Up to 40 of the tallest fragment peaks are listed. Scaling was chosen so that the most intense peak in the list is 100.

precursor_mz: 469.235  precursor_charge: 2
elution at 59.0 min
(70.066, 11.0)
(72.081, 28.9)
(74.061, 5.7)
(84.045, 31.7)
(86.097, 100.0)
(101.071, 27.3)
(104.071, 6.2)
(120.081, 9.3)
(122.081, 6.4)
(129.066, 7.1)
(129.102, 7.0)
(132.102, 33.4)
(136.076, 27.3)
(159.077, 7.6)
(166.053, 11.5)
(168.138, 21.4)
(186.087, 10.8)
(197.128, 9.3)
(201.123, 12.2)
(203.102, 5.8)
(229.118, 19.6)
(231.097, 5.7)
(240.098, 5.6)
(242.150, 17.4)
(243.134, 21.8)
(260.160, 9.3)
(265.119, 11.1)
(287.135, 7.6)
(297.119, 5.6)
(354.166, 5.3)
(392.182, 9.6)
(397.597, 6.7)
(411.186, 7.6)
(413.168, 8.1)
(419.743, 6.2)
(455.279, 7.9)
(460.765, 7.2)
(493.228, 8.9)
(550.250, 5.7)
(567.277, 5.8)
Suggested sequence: IDYTGQQL
How sure: 99%
PTMs: none
Molecular formula: C41H64N10O15
Explained intensity: 65%
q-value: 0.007
Peak labels: {"86.097": "Imm-L/I", "132.102": "y1+", "84.045": "Imm-Q-NH3", "101.071": "Imm-Q", "136.076": "Imm-Y", "243.134": "y2-NH3+", "229.118": "b2+", "242.150": "y2-H2O+", "201.123": "a2+", "265.119": "YT internal", "186.087": "GQ internal", "392.182": "b3+", "260.160": "y2+", "493.228": "b4+", "159.077": "TG internal", "287.135": "TGQ internal", "74.061": "Imm-T", "550.250": "b5+"}

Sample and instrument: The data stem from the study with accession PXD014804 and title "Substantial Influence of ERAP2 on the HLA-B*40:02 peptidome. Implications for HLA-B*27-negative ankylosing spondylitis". The sample was sourced from Homo sapiens. Sample details: strain: HMy2.C1R transfected with HLA-B*40:02; material: B lymphoblastoid cells; extract: HLA class I-bound peptides (W6/32 immunoaffinity, acid elution). There was no protease digestion in this experiment. Note that the data were acquired on Q Exactive with HCD fragmentation.